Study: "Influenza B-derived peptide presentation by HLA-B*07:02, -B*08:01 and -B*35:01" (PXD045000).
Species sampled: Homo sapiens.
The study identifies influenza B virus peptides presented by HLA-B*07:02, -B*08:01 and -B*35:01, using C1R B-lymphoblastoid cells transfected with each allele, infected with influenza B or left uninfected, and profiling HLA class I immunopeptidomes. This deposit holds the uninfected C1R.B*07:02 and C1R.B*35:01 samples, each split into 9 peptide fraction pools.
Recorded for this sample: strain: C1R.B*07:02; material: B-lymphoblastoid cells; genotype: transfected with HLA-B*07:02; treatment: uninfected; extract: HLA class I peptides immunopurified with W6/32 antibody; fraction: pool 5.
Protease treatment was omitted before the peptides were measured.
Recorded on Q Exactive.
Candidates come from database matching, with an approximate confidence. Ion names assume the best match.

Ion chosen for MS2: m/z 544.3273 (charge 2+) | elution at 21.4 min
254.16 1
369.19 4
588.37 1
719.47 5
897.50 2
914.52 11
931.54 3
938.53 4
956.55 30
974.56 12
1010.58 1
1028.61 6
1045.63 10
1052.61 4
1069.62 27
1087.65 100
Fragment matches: 254.16 is b2 | 369.19 is b3 | 588.37 is int. KRFR | 719.47 is y5 | 914.52 is y7-NH3 | 931.54 is y7 | 956.55 is b7 | 1087.65 is prec
Sequences that fit:
  RPDKRFRL - secure
Formula: C48H82N18O11
Monoisotopic mass: 1086.6410 Da
Bonds covered: 4 of 7
Source protein: DDB1- and CUL4-associated factor 7 (DCAF7, P61962)
Residues: 27-34
Taxon: Homo sapiens
Stretches of unproven order: K4-R7